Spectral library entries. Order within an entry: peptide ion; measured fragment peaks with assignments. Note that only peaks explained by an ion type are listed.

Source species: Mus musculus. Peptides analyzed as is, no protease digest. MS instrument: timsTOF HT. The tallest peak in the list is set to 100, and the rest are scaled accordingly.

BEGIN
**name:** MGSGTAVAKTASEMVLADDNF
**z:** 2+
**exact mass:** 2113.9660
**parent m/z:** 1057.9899
m/z | Abund | annotation
--- | --- | ---
345.10 | 16 | int. DDN
378.13 | 9 | y3-NH3
395.16 | 21 | y3
416.14 | 25 | int. ADDN
487.21 | 12 | b6-H2O
510.18 | 26 | y4
564.19 | 39 | y5-NH3
581.23 | 61 | y5
586.27 | 12 | b7-H2O
604.27 | 31 | b7
657.30 | 9 | b8-H2O
675.32 | 14 | b8
676.30 | 8 | y6-H2O
694.31 | 100 | y6
711.34 | 33 | b15++
767.88 | 13 | b16++
793.37 | 15 | y7
803.40 | 38 | b9
860.92 | 12 | b18++
904.45 | 8 | b10
909.43 | 7 | b19-H2O++
911.93 | 12 | y18-NH3++
924.40 | 10 | y8
975.44 | 14 | b20++
975.49 | 14 | b11
1048.98 | 26 | precursor-H2O++
1062.52 | 12 | b12
1191.55 | 10 | b13
1421.67 | 21 | b15
END
Confidence in the match: almost certain

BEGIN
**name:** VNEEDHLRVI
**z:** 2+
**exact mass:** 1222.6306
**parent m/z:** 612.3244
m/z | Abund | annotation
--- | --- | ---
319.21 | 6 | y5++
343.16 | 21 | b3
387.27 | 42 | y3
432.24 | 4 | y7-H2O++
441.24 | 8 | y7++
496.76 | 23 | y8-H2O++
497.24 | 22 | b8++
500.35 | 19 | y4
505.76 | 23 | y8++
546.77 | 15 | b9++
554.27 | 18 | y9-NH3++
562.79 | 100 | y9++
570.20 | 5 | b5-NH3
603.31 | 15 | precursor-H2O++
603.80 | 5 | precursor-NH3++
637.41 | 39 | y5
696.29 | 6 | a6
724.29 | 5 | b6
735.42 | 5 | y6-NH3
752.44 | 27 | y6
863.46 | 5 | y7-H2O
881.48 | 37 | y7
992.50 | 5 | y8-H2O
1010.52 | 7 | y8
1124.57 | 8 | y9
END
Confidence in the match: almost certain